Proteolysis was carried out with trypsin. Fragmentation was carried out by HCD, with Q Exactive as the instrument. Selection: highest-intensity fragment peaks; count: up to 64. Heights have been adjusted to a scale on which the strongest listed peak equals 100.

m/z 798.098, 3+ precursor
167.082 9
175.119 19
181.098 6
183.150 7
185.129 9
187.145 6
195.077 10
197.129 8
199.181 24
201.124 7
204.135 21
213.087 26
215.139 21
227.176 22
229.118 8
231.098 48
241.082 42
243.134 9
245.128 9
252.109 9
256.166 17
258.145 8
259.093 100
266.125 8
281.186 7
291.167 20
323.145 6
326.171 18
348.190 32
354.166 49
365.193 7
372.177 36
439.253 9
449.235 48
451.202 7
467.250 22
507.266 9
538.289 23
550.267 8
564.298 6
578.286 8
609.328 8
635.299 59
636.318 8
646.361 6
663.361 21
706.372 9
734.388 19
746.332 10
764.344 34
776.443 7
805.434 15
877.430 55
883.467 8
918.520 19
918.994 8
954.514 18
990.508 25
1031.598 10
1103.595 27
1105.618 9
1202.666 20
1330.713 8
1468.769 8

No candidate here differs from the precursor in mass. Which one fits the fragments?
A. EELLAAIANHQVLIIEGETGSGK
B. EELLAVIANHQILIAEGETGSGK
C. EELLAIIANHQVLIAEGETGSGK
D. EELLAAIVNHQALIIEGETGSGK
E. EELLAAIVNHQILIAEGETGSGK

Final answer: A, EELLAAIANHQVLIIEGETGSGK. b and y ions matched to peaks: 18 for A, 11 for B, 11 for C, 15 for D and 12 for E.

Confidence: high
Assigned peaks: [(259.093, "b2"), (635.299, "y7"), (877.430, "y9"), (354.166, "b3-18"), (231.098, "a2"), (449.235, "y5"), (241.082, "b2-18"), (372.177, "b3"), (764.344, "y8"), (348.190, "y4"), (1103.595, "y11"), (990.508, "y10"), (199.181, "int. LL-28"), (538.289, "b5-18"), (467.250, "b4-18"), (227.176, "int. LL"), (215.139, "int. EL-28"), (204.135, "y2"), (291.167, "y3"), (1202.666, "y12"), (734.388, "y14^2"), (954.514, "y19^2"), (256.166, "int. LAA"), (746.332, "y8-18"), (185.129, "int. LA"), (252.109, "int. NH"), (243.134, "int. EL"), (883.467, "y17^2"), (1330.713, "y13"), (918.994, "y18^2"), (609.328, "b6-18"), (578.286, "y6"), (266.125, "int. HQ"), (365.193, "int. HQV"), (451.202, "int. ANHQ"), (323.145, "int. ANH")]